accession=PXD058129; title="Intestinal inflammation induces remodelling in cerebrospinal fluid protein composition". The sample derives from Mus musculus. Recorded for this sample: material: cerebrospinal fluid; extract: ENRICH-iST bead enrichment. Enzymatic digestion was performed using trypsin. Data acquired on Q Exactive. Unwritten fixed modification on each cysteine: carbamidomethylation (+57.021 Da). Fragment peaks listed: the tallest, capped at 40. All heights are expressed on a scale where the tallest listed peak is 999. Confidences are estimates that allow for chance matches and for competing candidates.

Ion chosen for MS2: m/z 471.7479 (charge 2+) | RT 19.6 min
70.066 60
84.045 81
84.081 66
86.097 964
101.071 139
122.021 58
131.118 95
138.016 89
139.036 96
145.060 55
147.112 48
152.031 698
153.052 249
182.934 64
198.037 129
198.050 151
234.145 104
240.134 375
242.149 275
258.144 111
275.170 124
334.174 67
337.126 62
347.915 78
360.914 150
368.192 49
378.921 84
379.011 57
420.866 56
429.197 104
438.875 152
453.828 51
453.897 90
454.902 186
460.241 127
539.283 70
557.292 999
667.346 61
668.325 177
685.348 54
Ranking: {"GSLQPPESK": "near certain, 99%"}
PTMs: none
Elemental formula: C40H67N11O15
Precursor error: -0.6 ppm
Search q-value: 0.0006
Precursor neutral mass: 941.481 Da
Ions assigned:
70.066 60 immonium P
84.045 81 immonium E-H2O
84.081 66 immonium K-NH3
86.097 964 immonium L/I
101.071 139 immonium Q
122.021 58 ?
131.118 95 ?
138.016 89 ?
139.036 96 ?
145.060 55 b2
147.112 48 y1
152.031 698 ?
153.052 249 ?
182.934 64 ?
198.037 129 ?
198.050 151 ?
234.145 104 y2
240.134 375 b3-H2O
242.149 275 internal LQ
258.144 111 b3
275.170 124 ?
334.174 67 y6-H2O(2+)
337.126 62 ?
347.915 78 ?
360.914 150 ?
368.192 49 b4-H2O
378.921 84 ?
379.011 57 ?
420.866 56 ?
429.197 104 ?
438.875 152 ?
453.828 51 ?
453.897 90 ?
454.902 186 ?
460.241 127 y4
539.283 70 y5-H2O
557.292 999 y5
667.346 61 y6-H2O
668.325 177 y6-NH3
685.348 54 y6